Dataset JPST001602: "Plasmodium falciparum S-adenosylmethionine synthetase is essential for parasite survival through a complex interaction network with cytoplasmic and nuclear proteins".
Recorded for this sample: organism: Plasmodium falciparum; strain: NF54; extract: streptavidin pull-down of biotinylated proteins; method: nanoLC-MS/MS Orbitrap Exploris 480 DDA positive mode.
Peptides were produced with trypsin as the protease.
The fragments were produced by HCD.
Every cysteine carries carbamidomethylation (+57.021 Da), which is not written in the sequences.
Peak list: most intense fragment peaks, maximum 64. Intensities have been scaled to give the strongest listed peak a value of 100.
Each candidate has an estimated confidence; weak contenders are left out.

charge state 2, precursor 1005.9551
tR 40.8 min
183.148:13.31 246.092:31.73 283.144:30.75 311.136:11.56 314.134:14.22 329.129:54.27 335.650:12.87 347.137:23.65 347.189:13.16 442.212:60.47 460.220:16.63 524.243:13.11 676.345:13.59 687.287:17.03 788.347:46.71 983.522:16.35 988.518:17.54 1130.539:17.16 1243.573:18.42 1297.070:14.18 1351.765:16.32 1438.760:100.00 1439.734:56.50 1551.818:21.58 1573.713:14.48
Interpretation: FYEDNVNDILTYFDDK
Assignment confidence: 0.90
Modifications: none
Chemical formula: C92H127N19O32
Mass error: +3.1 ppm
Explained intensity: 21%
Cleavages seen: 5 of 15
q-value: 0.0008
Observed mass: 2009.896 Da
Order taken from the database: F1-Y2, E3-V6, N7-L10, F13-K16
Annotated peaks: 788.347 (y6), 283.144 (a2), 1243.573 (y10), 687.287 (y5), 524.243 (y4), 311.136 (b2)